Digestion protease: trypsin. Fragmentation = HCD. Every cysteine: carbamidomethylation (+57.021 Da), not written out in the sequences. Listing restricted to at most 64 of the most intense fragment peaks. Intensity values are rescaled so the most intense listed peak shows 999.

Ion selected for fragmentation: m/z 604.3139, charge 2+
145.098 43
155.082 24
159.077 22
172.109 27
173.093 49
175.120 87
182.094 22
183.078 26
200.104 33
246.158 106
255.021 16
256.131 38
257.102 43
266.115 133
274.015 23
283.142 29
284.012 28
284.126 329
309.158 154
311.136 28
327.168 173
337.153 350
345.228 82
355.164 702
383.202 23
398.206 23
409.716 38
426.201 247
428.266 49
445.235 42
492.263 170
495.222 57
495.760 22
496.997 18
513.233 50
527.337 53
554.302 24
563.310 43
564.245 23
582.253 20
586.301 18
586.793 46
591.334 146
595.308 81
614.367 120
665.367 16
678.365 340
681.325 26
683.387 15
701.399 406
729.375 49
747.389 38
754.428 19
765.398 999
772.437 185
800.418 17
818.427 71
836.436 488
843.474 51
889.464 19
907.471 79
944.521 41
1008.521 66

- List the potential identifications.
  1. QATAASSVM(ox)VAR - 99%

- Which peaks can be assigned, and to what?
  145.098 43 internal AT-CO
155.082 24 internal AT-H2O
159.077 22 internal AS
172.109 27 a2
173.093 49 internal AT
175.120 87 y1
182.094 22 b2-H2O
183.078 26 b2-NH3
200.104 33 b2
246.158 106 y2
255.021 16 unassigned
256.131 38 unassigned
257.102 43 unassigned
266.115 133 unassigned
274.015 23 unassigned
283.142 29 b3-H2O
284.012 28 unassigned
284.126 329 b3-NH3
309.158 154 unassigned
311.136 28 unassigned
327.168 173 unassigned
337.153 350 unassigned
345.228 82 y3
355.164 702 b4-NH3
383.202 23 y7^2+
398.206 23 unassigned
409.716 38 y8-H2O^2+
426.201 247 b5-NH3
428.266 49 y4-CH4SO
445.235 42 y9-H2O^2+
492.263 170 y4
495.222 57 unassigned
495.760 22 y10-H2O^2+
496.997 18 unassigned
513.233 50 b6-NH3
527.337 53 y5-CH4SO
554.302 24 unassigned
563.310 43 unassigned
564.245 23 unassigned
582.253 20 unassigned
586.301 18 unassigned
586.793 46 unassigned
591.334 146 y5
595.308 81 parent-H2O^2+
614.367 120 y6-CH4SO
665.367 16 unassigned
678.365 340 y6
681.325 26 unassigned
683.387 15 unassigned
701.399 406 y7-CH4SO
729.375 49 unassigned
747.389 38 y7-H2O
754.428 19 unassigned
765.398 999 y7
772.437 185 y8-CH4SO
800.418 17 unassigned
818.427 71 y8-H2O
836.436 488 y8
843.474 51 y9-CH4SO
889.464 19 y9-H2O
907.471 79 y9
944.521 41 y10-CH4SO
1008.521 66 y10

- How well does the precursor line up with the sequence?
  The calculated value is m/z 604.3086, and the resulting error is +8.8 ppm.

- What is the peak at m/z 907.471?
  m/z 907.471, ion y9, the last 9 residues (AASSVMVAR), charge 1+.

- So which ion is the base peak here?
  The identity of the m/z 765.398 peak is y7: the last 7 residues (SSVMVAR), charge 1+.